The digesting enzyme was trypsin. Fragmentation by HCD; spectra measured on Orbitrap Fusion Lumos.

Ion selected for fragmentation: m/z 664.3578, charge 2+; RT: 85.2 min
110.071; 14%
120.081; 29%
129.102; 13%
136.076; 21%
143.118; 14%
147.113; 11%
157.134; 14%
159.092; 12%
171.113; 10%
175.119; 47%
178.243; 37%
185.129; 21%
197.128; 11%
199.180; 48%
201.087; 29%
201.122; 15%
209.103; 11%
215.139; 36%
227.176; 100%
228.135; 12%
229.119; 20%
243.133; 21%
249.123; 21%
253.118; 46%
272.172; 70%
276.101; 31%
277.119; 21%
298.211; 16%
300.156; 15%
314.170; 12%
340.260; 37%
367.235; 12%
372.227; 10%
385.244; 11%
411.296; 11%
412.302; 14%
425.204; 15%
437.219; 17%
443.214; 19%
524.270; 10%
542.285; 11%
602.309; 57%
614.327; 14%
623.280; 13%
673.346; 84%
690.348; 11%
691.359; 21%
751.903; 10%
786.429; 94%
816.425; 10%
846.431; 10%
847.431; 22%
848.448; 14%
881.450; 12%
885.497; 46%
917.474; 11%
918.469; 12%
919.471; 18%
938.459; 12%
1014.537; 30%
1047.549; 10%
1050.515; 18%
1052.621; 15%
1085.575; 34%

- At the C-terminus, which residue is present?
  Cysteine, C.

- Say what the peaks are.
  a2 (215.14), b2 (243.13), y2 (276.10), AEV internal (300.16), b3 (314.17), b4-H2O (425.20), b4 (443.21), b5-H2O (524.27), b5 (542.29), y5 (602.31), y6 (673.35), y7 (786.43), y8 (885.50), y9 (1014.54), b10 (1052.62), y10 (1085.58)

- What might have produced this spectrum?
  ELAEVIAGLRPC(cam)
Assignment confidence: 99%

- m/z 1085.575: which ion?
  The m/z 1085.575 peak is y10, meaning the last 10 residues (AEVIAGLRPC), charge 1+.

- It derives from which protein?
  Nucleoside ABC transporter ATP-binding protein (Moth_1952, Q2RH39), residues 297 to 308 (not unique: other genes encoding it, 2).

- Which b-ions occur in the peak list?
  b2, b3, b4, b5 and b10.

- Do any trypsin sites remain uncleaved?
  None present.